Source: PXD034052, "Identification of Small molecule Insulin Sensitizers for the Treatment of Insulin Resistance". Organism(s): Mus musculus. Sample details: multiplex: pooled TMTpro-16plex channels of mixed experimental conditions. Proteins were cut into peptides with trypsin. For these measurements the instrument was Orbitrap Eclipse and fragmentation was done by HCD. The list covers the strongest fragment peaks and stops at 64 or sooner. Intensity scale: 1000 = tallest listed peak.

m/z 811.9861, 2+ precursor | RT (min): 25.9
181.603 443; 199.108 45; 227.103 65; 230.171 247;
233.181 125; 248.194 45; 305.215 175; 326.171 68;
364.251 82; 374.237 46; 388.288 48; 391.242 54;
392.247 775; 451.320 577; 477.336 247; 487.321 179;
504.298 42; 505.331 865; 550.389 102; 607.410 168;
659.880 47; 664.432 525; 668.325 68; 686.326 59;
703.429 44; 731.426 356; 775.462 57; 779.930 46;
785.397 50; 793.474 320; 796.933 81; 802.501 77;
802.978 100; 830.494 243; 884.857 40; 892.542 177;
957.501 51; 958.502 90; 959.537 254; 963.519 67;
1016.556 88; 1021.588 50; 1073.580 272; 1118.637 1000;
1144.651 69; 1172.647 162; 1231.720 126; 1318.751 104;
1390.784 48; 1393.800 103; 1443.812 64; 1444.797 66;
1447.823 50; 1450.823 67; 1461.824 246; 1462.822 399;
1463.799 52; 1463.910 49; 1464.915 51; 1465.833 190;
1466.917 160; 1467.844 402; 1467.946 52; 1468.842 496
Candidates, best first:
  (tmtpro)-SLPEVEGGVK(tmtpro) (secure)
Modified residues: a TMTpro tag on the N-terminus and a TMTpro tag on K10 | Chemical formula: C60[13C]14H125N13[15N]4O22 | Precursor mass error: +2.5 ppm | Backbone bonds with an ion: 9 of 9 | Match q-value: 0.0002 | From protein: AHNAK nucleoprotein (Ahnak, E9Q616) | Location: 1467-1476 | Measured neutral mass: 1621.958 Da | Termini: one end was not made by the enzyme | Order taken from the database: none
Explained peaks:
181.603 443 (?); 199.108 45 (PE-28 internal); 227.103 65 (PE internal); 230.171 247 (?);
233.181 125 (?); 248.194 45 (?); 305.215 175 (intact tag); 326.171 68 (PEV internal);
364.251 82 (a1); 374.237 46 (?); 388.288 48 (?); 391.242 54 (?);
392.247 775 (b1); 451.320 577 (y1); 477.336 247 (a2); 487.321 179 (b2-18);
504.298 42 (?); 505.331 865 (b2); 550.389 102 (y2); 607.410 168 (y3);
659.880 47 (?); 664.432 525 (y4); 668.325 68 (?); 686.326 59 (?);
703.429 44 (a4); 731.426 356 (b4); 775.462 57 (y5-18); 779.930 46 (?);
785.397 50 (?); 793.474 320 (y5); 796.933 81 (?); 802.501 77 (a5);
802.978 100 (p-18^2+); 830.494 243 (b5); 884.857 40 (?); 892.542 177 (y6);
957.501 51 (?); 958.502 90 (?); 959.537 254 (b6); 963.519 67 (?);
1016.556 88 (b7); 1021.588 50 (y7); 1073.580 272 (b8); 1118.637 1000 (y8);
1144.651 69 (a9); 1172.647 162 (b9); 1231.720 126 (y9); 1318.751 104 (?);
1390.784 48 (?); 1393.800 103 (?); 1443.812 64 (?); 1444.797 66 (?);
1447.823 50 (?); 1450.823 67 (?); 1461.824 246 (?); 1462.822 399 (?);
1463.799 52 (?); 1463.910 49 (?); 1464.915 51 (?); 1465.833 190 (?);
1466.917 160 (?); 1467.844 402 (?); 1467.946 52 (?); 1468.842 496 (?)